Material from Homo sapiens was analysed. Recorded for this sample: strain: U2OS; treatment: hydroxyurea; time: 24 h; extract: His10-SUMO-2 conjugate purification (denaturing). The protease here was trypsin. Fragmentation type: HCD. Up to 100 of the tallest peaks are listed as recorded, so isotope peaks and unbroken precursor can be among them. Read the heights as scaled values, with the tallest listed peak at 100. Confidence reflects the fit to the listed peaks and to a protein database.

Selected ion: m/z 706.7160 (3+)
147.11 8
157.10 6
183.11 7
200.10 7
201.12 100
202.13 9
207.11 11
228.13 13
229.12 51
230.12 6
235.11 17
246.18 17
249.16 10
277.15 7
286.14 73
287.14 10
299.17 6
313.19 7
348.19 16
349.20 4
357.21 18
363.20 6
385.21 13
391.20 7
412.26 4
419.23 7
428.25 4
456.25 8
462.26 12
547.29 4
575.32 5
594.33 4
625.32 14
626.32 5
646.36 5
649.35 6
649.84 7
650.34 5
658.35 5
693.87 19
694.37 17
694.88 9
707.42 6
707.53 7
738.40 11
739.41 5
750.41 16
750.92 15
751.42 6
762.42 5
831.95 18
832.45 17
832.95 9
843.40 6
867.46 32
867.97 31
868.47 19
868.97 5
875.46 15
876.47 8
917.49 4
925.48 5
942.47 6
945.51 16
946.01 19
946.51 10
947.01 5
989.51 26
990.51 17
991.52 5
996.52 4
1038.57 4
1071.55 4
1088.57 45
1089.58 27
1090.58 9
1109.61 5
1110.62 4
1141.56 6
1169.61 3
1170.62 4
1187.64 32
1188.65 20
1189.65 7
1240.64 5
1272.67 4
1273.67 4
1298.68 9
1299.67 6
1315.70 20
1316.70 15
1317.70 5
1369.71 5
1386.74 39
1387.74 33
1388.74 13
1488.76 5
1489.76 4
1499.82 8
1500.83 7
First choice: DLGVAYIAQVVNHLYSEVK (99%)
PTMs: none | Molecular formula: C97H152N24O29 | Precursor error: +4.9 ppm | Intensity explained: 91% | Cleavages seen: 16 of 18 | Source protein: Probable helicase senataxin (SETX, Q7Z333) | Residues: 423-441 | Residues the ladder does not order: D1-L2, S16-E17
Fragment annotation:
| m/z | ion |
|---|---|
| 147.11 | y1 |
| 157.10 | int GV |
| 200.10 | int AQ |
| 201.12 | a2 |
| 202.13 | a2 isotope |
| 207.11 | int AY-CO |
| 228.13 | int QV |
| 229.12 | b2 |
| 230.12 | b2 isotope |
| 235.11 | int AY |
| 246.18 | y2 |
| 249.16 | int YI-CO |
| 277.15 | int YI |
| 286.14 | b3 |
| 287.14 | b3 isotope |
| 299.17 | int AQV |
| 313.19 | int IAQ |
| 348.19 | int AYI |
| 349.20 | int AYI isotope |
| 357.21 | y3-H2O |
| 385.21 | b4 |
| 391.20 | int GVAY |
| 412.26 | int IAQV |
| 419.23 | int AYIA |
| 428.25 | a5 |
| 456.25 | b5 |
| 462.26 | y4 |
| 594.33 | y10^2 |
| 625.32 | y5 |
| 626.32 | y5 isotope |
| 649.35 | y11-H2O^2 |
| 649.84 | y11-NH3^2 |
| 650.34 | y11-NH3^2 isotope |
| 658.35 | y11^2 |
| 693.87 | y12^2 |
| 694.37 | y12^2 isotope |
| 694.88 | y12^2 2nd isotope |
| 738.40 | y6 |
| 739.41 | y6 isotope |
| 750.41 | y13^2 |
| 750.92 | y13^2 isotope |
| 751.42 | y13^2 2nd isotope |
| 831.95 | y14^2 |
| 832.45 | y14^2 isotope |
| 832.95 | y14^2 2nd isotope |
| 867.46 | y15^2 |
| 867.97 | y15^2 isotope |
| 868.47 | y15^2 2nd isotope |
| 868.97 | y15^2 3rd isotope |
| 875.46 | y7 |
| 876.47 | y7 isotope |
| 945.51 | y17^2 |
| 946.01 | y17^2 isotope |
| 946.51 | y17^2 2nd isotope |
| 947.01 | y17^2 3rd isotope |
| 989.51 | y8 |
| 990.51 | y8 isotope |
| 991.52 | y8 2nd isotope |
| 1071.55 | y9-NH3 |
| 1088.57 | y9 |
| 1089.58 | y9 isotope |
| 1090.58 | y9 2nd isotope |
| 1170.62 | y10-NH3 |
| 1187.64 | y10 |
| 1188.65 | y10 isotope |
| 1189.65 | y10 2nd isotope |
| 1298.68 | y11-NH3 |
| 1315.70 | y11 |
| 1316.70 | y11 isotope |
| 1317.70 | y11 2nd isotope |
| 1369.71 | y12-NH3 |
| 1386.74 | y12 |
| 1387.74 | y12 isotope |
| 1388.74 | y12 2nd isotope |
| 1499.82 | y13 |
| 1500.83 | y13 isotope |